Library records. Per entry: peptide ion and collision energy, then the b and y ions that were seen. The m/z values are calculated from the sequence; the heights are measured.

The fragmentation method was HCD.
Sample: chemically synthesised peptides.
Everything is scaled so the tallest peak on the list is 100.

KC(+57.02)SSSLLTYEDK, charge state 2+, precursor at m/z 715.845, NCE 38
147.113/45% <y1>
262.140/100% <y2>
289.133/29% <b2>
376.165/6% <b3>
391.182/35% <y3>
439.226/2% <b8^2>
463.197/4% <b4>
550.229/6% <b5>
554.246/63% <y4>
655.293/65% <y5>
663.313/24% <b6>
768.377/33% <y6>
776.397/14% <b7>
877.445/12% <b8>
881.461/12% <y7>
968.494/12% <y8>
1040.508/4% <b9>
1055.526/12% <y9>
1142.558/31% <y10>
1284.578/8% <b11>
1302.588/20% <y11>

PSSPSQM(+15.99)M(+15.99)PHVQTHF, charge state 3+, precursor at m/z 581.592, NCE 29
166.086/8% <y1>
185.092/46% <b2>
272.124/24% <b3>
303.145/17% <y2>
404.193/8% <y3>
433.219/6% <y7^2>
532.251/24% <y4>
580.255/9% <y9^2>
631.320/11% <y5>
670.292/5% <b12^2>
687.800/22% <y11^2>
720.816/5% <b13^2>
736.326/100% <y12^2>
768.379/5% <y6>
779.842/45% <y13^2>
823.359/39% <y14^2>
865.432/28% <y7>
1159.502/5% <y9>

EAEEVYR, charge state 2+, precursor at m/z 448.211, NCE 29
175.119/22% <y1>
201.087/12% <b2>
338.182/100% <y2>
437.251/66% <y3>
566.293/63% <y4>
695.336/43% <y5>
766.373/8% <y6>

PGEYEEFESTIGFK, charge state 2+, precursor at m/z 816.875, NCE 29
147.113/21% <y1>
155.081/47% <b2>
284.124/100% <b3>
294.181/8% <y2>
351.203/60% <y3>
447.187/47% <b4>
464.287/8% <y4>
565.334/13% <y5>
576.230/37% <b5>
652.366/37% <y6>
705.273/27% <b6>
781.409/32% <y7>
852.341/11% <b7>
928.477/66% <y8>
981.384/10% <b8>
1057.520/82% <y9>
1186.563/87% <y10>
1349.626/58% <y11>
1478.669/12% <y12>
1535.690/53% <y13>

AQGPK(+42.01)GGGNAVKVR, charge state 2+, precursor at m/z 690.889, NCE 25
175.119/5% <y1>
200.103/7% <b2>
257.124/2% <b3>
274.187/4% <y2>
402.282/5% <y3>
524.283/6% <b5>
562.830/30% <y11^2>
581.304/1% <b6>
591.341/100% <y12^2>
655.370/6% <y13^2>
800.474/5% <y8>
857.495/16% <y9>
979.496/2% <b11>
1124.653/2% <y11>
1181.675/16% <y12>
1206.659/2% <b13>

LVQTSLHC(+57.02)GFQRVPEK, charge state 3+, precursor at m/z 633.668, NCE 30
147.113/32% <y1>
213.160/30% <b2>
276.155/14% <y2>
341.218/6% <b3>
373.208/22% <y3>
560.782/6% <y9^2>
629.311/22% <y10^2>
685.854/8% <y11^2>
729.370/26% <y12^2>
779.893/78% <y13^2>
843.923/100% <y14^2>
876.946/4% <b15^2>
893.457/22% <y15^2>
960.526/4% <y8>
1120.557/16% <y9>
1257.616/4% <y10>